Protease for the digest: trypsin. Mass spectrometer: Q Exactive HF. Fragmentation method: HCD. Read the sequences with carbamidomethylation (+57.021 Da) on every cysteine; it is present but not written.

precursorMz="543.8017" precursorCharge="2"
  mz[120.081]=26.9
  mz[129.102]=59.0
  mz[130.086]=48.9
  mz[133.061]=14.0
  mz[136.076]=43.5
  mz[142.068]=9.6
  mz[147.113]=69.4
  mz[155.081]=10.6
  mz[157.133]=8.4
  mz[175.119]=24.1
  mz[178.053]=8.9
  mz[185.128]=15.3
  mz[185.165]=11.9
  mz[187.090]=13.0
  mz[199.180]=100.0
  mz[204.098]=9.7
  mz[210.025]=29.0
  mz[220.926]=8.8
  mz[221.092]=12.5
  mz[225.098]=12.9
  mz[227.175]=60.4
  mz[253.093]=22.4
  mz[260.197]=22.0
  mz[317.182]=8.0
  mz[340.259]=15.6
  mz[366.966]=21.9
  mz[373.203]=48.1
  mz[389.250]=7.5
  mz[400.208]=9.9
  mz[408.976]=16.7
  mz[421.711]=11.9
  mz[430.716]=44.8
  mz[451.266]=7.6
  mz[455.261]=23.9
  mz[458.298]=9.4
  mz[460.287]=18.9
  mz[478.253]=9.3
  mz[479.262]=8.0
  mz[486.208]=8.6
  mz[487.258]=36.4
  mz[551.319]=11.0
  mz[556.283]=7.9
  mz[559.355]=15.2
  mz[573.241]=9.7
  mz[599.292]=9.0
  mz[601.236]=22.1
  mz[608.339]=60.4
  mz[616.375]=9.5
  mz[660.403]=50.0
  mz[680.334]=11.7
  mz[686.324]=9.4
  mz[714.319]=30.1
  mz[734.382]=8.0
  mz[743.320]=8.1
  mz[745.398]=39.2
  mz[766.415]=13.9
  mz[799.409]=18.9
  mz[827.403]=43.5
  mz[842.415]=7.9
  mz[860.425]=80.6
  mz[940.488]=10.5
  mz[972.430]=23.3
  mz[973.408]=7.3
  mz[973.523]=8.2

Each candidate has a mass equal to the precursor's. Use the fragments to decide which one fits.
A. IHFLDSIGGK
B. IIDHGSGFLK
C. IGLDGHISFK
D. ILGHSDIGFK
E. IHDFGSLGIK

B
Matched b and y fragment ions: 4 for A, 14 for B, 4 for C, 7 for D and 6 for E.

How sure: 99%
Fragment matches: immonium F at 120.081, y1-H2O at 129.102, y1-NH3 at 130.086, y1 at 147.113, a2 at 199.180, int(DH-CO) at 225.098, b2 at 227.175, int(DH) at 253.093, y2 at 260.197, y7^2+ at 373.203, y8-H2O^2+ at 421.711, y8^2+ at 430.716, a4 at 451.266, y9-H2O^2+ at 478.253, b4 at 479.262, y9^2+ at 487.258, y5 at 551.319, y6 at 608.339, b7 at 680.334, y7 at 745.398, a8 at 799.409, b8 at 827.403, y8-H2O at 842.415, y8 at 860.425, b9 at 940.488